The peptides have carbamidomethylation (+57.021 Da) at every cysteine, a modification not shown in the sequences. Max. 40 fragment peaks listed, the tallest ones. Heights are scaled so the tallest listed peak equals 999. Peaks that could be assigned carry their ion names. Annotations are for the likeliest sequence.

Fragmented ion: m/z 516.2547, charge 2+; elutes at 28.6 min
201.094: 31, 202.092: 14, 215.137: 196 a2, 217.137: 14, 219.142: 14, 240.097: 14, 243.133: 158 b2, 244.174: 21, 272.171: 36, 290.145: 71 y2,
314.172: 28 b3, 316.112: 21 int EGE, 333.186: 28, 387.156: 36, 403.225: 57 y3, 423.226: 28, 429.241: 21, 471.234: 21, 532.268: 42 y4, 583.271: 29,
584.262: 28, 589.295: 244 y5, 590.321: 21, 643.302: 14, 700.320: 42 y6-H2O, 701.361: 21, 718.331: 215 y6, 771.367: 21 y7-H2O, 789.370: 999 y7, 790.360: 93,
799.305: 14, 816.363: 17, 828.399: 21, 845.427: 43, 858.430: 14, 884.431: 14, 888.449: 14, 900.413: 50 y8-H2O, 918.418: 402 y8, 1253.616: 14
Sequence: IEAEGELDR
Probability: 99%
Error: +1.7 ppm
Cleavages seen: 7 of 8
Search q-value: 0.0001
Residues whose order the peaks leave open: D8-R9

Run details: The sample is from Oncorhynchus mykiss. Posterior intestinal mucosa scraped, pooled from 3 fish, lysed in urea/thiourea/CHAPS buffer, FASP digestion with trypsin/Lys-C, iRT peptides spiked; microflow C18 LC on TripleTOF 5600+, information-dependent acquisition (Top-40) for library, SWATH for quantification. The digesting enzyme was trypsin. The instrument in this experiment was TripleTOF 5600.